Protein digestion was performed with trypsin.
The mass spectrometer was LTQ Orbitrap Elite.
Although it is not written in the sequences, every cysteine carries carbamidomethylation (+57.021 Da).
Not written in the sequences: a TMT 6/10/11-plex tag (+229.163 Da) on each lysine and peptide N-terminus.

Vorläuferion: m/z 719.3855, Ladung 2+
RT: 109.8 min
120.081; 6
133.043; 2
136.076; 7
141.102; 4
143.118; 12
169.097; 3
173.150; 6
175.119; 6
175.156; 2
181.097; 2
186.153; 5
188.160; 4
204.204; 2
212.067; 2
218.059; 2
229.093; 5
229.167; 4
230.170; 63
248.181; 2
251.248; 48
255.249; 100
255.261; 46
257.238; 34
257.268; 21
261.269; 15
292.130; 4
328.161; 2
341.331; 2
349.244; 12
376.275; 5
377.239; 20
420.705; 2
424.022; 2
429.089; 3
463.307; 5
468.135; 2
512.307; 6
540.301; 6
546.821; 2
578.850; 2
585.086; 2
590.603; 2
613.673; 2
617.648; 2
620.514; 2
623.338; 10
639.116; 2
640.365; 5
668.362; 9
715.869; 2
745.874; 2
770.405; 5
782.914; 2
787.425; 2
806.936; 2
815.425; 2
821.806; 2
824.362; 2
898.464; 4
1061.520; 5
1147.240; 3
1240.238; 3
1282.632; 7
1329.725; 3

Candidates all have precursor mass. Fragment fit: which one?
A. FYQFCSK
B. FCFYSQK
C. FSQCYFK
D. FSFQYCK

Choice A (FYQFCSK).

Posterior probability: 0.99
Peak annotations: imm(F) at 120.081 | imm(C(cam)) at 133.043 | imm(Y) at 136.076 | cleaved tag at 230.170 | a1 at 349.244 | y1 at 376.275 | b1 at 377.239 | y2 at 463.307 | a2 at 512.307 | b2 at 540.301 | y3 at 623.338 | a3 at 640.365 | b3 at 668.362 | y4 at 770.405 | b4 at 815.425 | y5 at 898.464 | y6 at 1061.520